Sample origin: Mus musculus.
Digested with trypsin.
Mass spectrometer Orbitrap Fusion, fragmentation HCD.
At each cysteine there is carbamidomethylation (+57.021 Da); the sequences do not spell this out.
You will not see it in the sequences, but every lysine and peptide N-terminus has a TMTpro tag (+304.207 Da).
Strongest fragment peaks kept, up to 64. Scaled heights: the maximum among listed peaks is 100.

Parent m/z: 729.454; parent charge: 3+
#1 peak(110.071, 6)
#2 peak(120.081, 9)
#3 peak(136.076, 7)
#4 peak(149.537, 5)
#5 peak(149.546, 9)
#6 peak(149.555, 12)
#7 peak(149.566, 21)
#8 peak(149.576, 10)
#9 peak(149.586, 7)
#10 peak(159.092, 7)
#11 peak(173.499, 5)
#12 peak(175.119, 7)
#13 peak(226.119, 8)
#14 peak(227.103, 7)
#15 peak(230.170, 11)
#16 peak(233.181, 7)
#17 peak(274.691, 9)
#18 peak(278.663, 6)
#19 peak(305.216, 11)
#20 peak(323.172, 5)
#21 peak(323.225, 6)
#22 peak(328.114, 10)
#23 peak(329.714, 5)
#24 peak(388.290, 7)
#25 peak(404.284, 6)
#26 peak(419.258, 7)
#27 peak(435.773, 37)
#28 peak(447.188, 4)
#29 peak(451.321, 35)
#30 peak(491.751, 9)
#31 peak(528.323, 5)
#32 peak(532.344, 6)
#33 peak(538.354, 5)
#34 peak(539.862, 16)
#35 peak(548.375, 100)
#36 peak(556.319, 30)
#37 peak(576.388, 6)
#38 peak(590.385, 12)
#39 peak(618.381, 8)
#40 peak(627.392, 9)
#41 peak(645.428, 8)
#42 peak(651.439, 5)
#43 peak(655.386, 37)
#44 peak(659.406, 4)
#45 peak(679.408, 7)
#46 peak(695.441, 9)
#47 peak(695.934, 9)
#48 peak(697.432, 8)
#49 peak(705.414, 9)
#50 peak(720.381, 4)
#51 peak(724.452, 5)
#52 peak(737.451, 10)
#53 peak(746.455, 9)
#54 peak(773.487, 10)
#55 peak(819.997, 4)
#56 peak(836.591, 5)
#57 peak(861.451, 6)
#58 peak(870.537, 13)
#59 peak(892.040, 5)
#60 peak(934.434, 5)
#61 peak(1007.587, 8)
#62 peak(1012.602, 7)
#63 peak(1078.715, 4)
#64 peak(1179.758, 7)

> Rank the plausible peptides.
VKLETPNTFPK (confident, 99%)

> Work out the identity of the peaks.
120.08 → Imm-F
274.69 → y2++
305.22 → tag ion
404.28 → b1
451.32 → y1
539.86 → b4++
548.38 → y2
590.39 → b5++
695.44 → y3
695.93 → b7++
737.45 → b8-H2O++
746.46 → b8++
820.00 → b9++
836.59 → b2
892.04 → y10++
1007.59 → y6
1078.72 → b4
1179.76 → b5